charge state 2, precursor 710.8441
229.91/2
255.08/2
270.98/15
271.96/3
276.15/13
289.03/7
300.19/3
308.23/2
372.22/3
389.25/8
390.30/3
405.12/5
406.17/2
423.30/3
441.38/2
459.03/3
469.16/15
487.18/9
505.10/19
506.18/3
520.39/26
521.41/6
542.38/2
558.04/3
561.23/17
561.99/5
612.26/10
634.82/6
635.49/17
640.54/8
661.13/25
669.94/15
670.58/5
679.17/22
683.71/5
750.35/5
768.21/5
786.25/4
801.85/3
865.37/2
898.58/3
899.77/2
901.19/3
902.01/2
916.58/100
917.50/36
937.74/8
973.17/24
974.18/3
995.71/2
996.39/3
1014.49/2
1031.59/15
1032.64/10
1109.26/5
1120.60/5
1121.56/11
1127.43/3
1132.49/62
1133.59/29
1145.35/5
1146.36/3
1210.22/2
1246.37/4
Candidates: {"[Acetyl]-VM[Oxidation]TDPIADMLTR": 0.99}
Mods: acetylation on the N-terminus and oxidation on M2; Elemental formula: C59H101N15O21S2; Calculated mass: 1419.6738 Da; Mass error: -0.1 ppm; Matched intensity: 60%; Bond coverage: 8 of 11; Protein match: Small ribosomal subunit protein uS8 (rpsH, P12879); Neutral mass: 1419.674 Da; Order not shown by the fragments: P5-A7, T11-R12
Interpreted peaks:
ion	m/z
b2-H2O	270.98
y2	276.15
b2	289.03
y3	389.25
b4-H2O	487.18
b4	505.10
b4 iso1	506.18
y4	520.39
y4 iso1	521.41
y5	635.49
y11(2+)	640.54
b7	786.25
y8-H2O	898.58
y8	916.58
y8 iso1	917.50
y9	1031.59
y9 iso1	1032.64
b10-H2O	1127.43
y10	1132.49
y10 iso1	1133.59

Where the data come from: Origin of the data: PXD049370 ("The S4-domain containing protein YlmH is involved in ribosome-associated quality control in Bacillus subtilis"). organism=Bacillus subtilis subsp. subtilis str. 168. The sample: strain: 168; material: cells; medium: LB; extract: anti-FLAG affinity pull-down, in-gel tryptic digest. Digested with trypsin. Tandem mass spectra were obtained on Q Exactive Plus. Expect fragment mass errors of up to 0.5 m/z.